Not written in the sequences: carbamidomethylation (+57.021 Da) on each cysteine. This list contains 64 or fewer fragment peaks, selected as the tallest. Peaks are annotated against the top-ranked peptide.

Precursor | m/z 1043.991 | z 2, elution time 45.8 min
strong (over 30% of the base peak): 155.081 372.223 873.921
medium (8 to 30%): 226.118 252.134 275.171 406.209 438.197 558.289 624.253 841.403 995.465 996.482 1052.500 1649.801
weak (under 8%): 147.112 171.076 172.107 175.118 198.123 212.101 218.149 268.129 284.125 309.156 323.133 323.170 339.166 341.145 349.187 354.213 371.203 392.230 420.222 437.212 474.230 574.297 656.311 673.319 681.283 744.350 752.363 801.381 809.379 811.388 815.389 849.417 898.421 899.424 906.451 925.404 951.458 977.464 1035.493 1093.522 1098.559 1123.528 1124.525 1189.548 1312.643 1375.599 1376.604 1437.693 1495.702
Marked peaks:
y(1) +K: 147.112
y(2) +A: 218.149
y(3) +G: 275.171
y(4) +P: 372.223
y(6) +GQ[Deamidated]: 558.289
y(7) +D: 673.319
y(8) +A: 744.350
y(9) +G: 801.381
y(10) +P: 898.421
y(11) +P: 995.465
y(12) +G: 1052.500
y(13) +A: 1123.528
y(17): 1495.702
y(19) +PG: 1649.801
y(20)(2+) +P: 873.921
b(3) +GEP: 284.125
b(4) +G: 341.145
b(5) +P: 438.197
b(12): 1035.493
b(14) +GP: 1189.548
y(4)-H2O: 354.213
y(11)-H2O: 977.464
b(4)-H2O: 323.133
int(PG): 155.081
int(GPA): 226.118
int(PGP): 252.134
int(GPPG): 309.156
int(PGPA): 323.170
int(PGPP): 349.187
int(PGPPG): 406.209
int(PPGPA): 420.222
y(13) M+1: 1124.525
Candidate: GEPGPPGPAGFAGPPGADGQ[Deamidated]PGAK, probability 0.95
Elemental formula: C92H135N25O31
Calculated mass: 2085.9756 Da
Cleavages seen: 16 of 23
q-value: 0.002
Protein: Collagen alpha-1(I) chain (COL1A1, P02452)

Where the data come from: Sample: Homo sapiens. Recorded for this sample: material: skin, hip; extract: insoluble ECM fraction (CNBr digest). Proteins were subjected to digestion with trypsin. Mass spectrometer LTQ Orbitrap Velos, fragmentation HCD.